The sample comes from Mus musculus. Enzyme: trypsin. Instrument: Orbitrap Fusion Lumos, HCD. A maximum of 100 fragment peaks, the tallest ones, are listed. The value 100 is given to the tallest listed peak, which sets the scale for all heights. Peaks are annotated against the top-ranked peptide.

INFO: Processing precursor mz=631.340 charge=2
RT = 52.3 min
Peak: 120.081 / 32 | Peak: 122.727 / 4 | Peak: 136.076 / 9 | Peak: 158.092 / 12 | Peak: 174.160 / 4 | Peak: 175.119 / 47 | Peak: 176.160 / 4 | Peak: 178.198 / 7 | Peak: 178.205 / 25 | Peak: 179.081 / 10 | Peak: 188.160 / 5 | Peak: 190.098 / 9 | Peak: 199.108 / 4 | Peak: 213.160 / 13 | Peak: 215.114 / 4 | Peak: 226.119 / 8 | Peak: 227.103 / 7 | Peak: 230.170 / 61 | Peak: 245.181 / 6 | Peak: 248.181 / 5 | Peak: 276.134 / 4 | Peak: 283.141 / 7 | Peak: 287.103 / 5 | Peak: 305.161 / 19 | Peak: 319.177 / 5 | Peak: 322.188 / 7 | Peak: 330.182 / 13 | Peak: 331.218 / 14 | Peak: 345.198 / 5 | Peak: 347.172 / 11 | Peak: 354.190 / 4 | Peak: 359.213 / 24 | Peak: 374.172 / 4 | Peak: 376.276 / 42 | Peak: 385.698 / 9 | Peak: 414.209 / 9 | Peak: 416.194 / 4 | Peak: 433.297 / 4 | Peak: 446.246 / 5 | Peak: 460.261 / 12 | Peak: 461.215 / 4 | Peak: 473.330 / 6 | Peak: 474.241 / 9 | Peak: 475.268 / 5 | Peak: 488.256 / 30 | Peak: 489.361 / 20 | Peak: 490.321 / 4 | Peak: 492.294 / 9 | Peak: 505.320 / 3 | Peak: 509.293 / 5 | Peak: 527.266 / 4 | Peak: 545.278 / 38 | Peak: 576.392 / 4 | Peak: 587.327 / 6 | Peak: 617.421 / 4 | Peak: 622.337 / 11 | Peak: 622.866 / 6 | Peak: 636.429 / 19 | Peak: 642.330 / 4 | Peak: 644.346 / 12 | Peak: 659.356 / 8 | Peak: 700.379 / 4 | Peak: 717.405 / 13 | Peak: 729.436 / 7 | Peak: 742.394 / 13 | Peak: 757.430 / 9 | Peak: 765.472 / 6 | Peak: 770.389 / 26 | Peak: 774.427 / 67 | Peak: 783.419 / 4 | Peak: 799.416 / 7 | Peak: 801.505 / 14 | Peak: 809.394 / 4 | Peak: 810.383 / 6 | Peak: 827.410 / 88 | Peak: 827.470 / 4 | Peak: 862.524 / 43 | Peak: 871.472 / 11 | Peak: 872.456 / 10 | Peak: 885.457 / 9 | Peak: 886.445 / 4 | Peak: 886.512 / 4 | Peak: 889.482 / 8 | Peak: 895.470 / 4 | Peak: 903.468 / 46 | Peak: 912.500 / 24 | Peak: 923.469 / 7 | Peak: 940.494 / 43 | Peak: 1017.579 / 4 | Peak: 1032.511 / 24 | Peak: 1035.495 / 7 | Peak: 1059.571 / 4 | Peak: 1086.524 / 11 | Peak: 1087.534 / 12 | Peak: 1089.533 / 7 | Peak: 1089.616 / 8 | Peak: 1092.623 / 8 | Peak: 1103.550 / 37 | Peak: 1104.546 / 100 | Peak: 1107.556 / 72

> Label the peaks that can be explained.
mz,ion
175.119,y1+
322.188,y2+
492.294,y4+
717.405,y6+
774.427,y7+
903.468,y8+
359.213,b1+
488.256,b2+
545.278,b3+
642.330,b4+
770.389,b5+
827.410,b6+
940.494,b7+
158.092,y1-NH3+
305.161,y2-NH3+
475.268,y4-NH3+
700.379,y6-NH3+
885.457,y8-H2O+
886.445,y8-NH3+
527.266,b3-H2O+
809.394,b6-H2O+
810.383,b6-NH3+
923.469,b7-NH3+
331.218,a1+
460.261,a2+
742.394,a5+
799.416,a6+
912.500,a7+
622.337,parent-H2O++
283.141,internal GPQ
120.081,imm F
230.170,whole tag

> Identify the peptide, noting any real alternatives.
[+229.1629]-EEGPQGLFR
Assignment confidence: almost certain

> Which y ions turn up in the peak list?
y1, y2, y4, y6, y7 and y8.

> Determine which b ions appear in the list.
b1, b2, b3, b4, b5, b6 and b7.